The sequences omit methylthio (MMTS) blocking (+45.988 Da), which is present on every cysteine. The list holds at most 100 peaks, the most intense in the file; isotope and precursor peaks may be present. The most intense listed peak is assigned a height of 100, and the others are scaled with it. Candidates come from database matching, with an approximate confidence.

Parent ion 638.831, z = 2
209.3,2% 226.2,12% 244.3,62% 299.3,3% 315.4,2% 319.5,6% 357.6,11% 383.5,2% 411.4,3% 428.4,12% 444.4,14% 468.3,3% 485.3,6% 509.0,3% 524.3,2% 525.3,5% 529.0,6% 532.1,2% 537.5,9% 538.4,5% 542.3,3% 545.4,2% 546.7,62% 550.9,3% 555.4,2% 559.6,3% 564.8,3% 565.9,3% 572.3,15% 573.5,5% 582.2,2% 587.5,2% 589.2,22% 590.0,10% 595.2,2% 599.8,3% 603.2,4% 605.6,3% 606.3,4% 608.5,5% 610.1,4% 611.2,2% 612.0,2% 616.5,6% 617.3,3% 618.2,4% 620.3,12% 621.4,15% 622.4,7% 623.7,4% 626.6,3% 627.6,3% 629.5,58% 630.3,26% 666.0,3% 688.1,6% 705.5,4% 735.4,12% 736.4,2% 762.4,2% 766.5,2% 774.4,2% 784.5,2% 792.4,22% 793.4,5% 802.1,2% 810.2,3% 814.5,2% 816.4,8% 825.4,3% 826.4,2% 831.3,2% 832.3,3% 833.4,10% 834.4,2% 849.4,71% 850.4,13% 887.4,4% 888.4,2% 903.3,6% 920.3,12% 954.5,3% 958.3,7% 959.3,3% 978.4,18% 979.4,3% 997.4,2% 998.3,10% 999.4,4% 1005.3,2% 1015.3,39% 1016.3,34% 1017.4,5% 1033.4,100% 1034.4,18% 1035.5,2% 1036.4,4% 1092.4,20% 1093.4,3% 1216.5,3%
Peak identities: [(244.3, "y(2) +PK"), (444.4, "y(4) +SI"), (572.3, "y(5) +Q"), (735.4, "y(6) +Y"), (792.4, "y(7) +G"), (849.4, "y(8) +G"), (978.4, "y(9) +E"), (1092.4, "y(10) +N"), (546.7, "y(10)++"), (299.3, "b(3) +ALN"), (428.4, "b(4) +E"), (485.3, "b(5) +G"), (542.3, "b(6) +G"), (705.5, "b(7) +Y"), (833.4, "b(8) +Q"), (920.3, "b(9) +S"), (1033.4, "b(10) +I"), (226.2, "y(2)-H2O"), (555.4, "y(5)-NH3"), (774.4, "y(7)-H2O"), (468.3, "b(5)-NH3"), (524.3, "b(6)-H2O"), (525.3, "b(6)-NH3"), (816.4, "b(8)-NH3"), (903.3, "b(9)-NH3"), (1015.3, "b(10)-H2O"), (629.5, "precursor-H2O++"), (736.4, "y(6) 13C"), (793.4, "y(7) 13C"), (834.4, "b(8) 13C"), (850.4, "y(8) 13C"), (979.4, "y(9) 13C"), (1034.4, "b(10) 13C"), (1093.4, "y(10) 13C")]
Top hit: ALNEGGYQSIPK, 99%
Modified residues: none
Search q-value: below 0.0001
Protein match: Electron transfer flavoprotein-ubiquinone oxidoreductase (BEMITA_LOCUS167, A0AAI8UPP6)
Taxon: Bemisia tabaci
Observed mass: 1275.647 Da

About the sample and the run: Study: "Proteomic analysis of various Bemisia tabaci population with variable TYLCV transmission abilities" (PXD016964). The sample under study is from Bemisia tabaci. Sample details: material: whole adult insects; medium: cotton seedlings. Digestion was done with trypsin. Recorded on LTQ Orbitrap Velos. MS2 resolution: low (0.5 m/z tolerance).